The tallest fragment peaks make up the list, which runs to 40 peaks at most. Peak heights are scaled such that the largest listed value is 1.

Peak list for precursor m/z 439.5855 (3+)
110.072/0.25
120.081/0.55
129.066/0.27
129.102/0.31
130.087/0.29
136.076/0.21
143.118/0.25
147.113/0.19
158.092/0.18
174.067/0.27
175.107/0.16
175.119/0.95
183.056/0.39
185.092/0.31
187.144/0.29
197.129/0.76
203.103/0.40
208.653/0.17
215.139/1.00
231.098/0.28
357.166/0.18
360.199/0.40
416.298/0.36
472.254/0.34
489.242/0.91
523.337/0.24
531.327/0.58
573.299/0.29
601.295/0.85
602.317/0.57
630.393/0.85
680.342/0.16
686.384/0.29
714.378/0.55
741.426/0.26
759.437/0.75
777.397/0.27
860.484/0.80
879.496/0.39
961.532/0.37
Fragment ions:
175.119	y1 +R
416.298	y3 +LK
208.653	y3^2
531.327	y4 +D
630.393	y5 +V
759.437	y6 +E
860.484	y7 +T
961.532	y8 +T
158.092	y1-NH3
741.426	y6-H2O
215.139	a2
Peptide: EILTTEVDLKR (confidence 99%)
Elemental formula: C57H101N15O20 | Calculated mass: 1315.7347 Da | Intensity explained: 37% | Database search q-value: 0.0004 | Neutral mass: 1315.735 Da

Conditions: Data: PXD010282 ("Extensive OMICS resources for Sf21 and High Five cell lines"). The study covers Spodoptera frugiperda and Trichoplusia ni. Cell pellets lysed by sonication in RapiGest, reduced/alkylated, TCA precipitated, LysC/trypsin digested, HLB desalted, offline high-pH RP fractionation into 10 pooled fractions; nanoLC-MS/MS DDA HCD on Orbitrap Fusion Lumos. Sample conditions: strain: Sf21; material: cells; extract: tryptic peptides, high pH reversed-phase prefractionated; method: MaxQuant Andromeda peak list, HCD FTMS. Peptides were generated by digestion with trypsin. These are deconvoluted peaks, so an ion of higher charge, the precursor included, can appear at its 1+ m/z.